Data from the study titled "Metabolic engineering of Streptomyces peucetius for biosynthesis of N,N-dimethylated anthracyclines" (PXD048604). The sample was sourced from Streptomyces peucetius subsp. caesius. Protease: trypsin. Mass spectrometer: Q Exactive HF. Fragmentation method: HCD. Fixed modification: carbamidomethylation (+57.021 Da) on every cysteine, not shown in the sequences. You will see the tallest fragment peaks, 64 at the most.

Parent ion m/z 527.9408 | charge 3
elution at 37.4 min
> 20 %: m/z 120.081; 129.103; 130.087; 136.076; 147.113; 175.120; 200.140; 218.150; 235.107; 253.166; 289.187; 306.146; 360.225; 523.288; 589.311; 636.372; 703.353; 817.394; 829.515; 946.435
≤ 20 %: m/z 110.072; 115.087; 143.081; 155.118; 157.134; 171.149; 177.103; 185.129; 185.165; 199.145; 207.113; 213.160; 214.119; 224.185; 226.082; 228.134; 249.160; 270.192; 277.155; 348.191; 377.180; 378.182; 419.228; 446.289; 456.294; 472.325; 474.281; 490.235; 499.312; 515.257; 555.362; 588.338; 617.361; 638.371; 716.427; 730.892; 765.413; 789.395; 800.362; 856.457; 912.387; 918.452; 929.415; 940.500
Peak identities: 147.113 = y(1), 218.150 = y(2), 289.187 = y(3), 360.225 = y(4), 523.288 = y(5), 636.372 = y(6), 765.413 = y(7), 270.192 = b(2), 474.281 = b(4), 589.311 = b(5), 703.353 = b(6), 817.394 = b(7), 946.435 = b(8), 129.103 = y(1)-H2O, 130.087 = y(1)-NH3, 200.140 = y(2)-H2O, 253.166 = b(2)-NH3, 800.362 = b(7)-NH3, 929.415 = b(8)-NH3, 446.289 = a(4), 115.087 = internal-AA-CO, 143.081 = internal-AA, 207.113 = internal-YA-CO, 214.119 = internal-AAA, 235.107 = internal-YA, 249.160 = internal-LY-CO, 277.155 = internal-LY, 306.146 = internal-YAA, 348.191 = internal-LYA, 377.180 = internal-YAAA, 419.228 = internal-LYAA, 120.081 = Imm-F, 136.076 = Imm-Y
Interpretation: LRGFDNNELYAAAK (0.99)
Chemical formula: C70H108N20O22
Calculated mass: 1580.7947 Da
Error: +3.7 ppm
Intensity explained: 72%
Bond coverage: 11 of 13
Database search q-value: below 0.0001
Neutral mass: 1580.801 Da
Residues the ladder does not order: L1-R2, G3-F4